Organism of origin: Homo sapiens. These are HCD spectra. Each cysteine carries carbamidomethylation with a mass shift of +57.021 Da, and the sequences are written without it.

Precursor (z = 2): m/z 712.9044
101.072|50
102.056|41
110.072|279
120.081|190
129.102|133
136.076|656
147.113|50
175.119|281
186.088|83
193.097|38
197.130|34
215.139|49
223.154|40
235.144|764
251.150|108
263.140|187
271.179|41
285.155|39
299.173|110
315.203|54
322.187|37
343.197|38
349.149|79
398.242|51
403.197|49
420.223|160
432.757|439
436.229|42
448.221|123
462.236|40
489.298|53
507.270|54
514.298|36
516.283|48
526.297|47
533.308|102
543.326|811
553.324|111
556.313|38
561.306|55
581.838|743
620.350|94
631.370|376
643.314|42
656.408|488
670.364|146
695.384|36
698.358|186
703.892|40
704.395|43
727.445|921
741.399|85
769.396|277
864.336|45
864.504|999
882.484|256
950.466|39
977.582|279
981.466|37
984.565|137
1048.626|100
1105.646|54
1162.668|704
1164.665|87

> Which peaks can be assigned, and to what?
{"imm H": 110.072, "imm Y": 136.076, "y1": 175.119, "internal GGA": 186.088, "internal LH-CO": 223.154, "a2": 235.144, "internal LH": 251.150, "b2": 263.140, "y2-NH3": 271.179, "internal VGGA": 285.155, "internal GGAL": 299.173, "internal ALH": 322.187, "a5": 420.223, "y8(2+)": 432.757, "b5": 448.221, "y9(2+)": 489.298, "y5-NH3": 526.297, "a6": 533.308, "y5": 543.326, "y11(2+)": 553.324, "b6": 561.306, "y12(2+)": 581.838, "y13(2+)": 631.370, "y6": 656.408, "a7": 670.364, "b7": 698.358, "p-H2O(2+)": 703.892, "p-NH3(2+)": 704.395, "y7": 727.445, "a8": 741.399, "b8": 769.396, "y8": 864.504, "b9": 882.484, "y9": 977.582, "y10": 1048.626, "y11": 1105.646, "y12": 1162.668}

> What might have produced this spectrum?
YVGGALHALPTGLR
ID confidence: 0.99

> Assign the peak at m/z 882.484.
m/z 882.484 is labelled b9, which refers to the first 9 residues (YVGGALHAL), charge 1+.

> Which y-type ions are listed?
y1, y5, y6, y7, y8, y9, y10, y11, y12 and y13.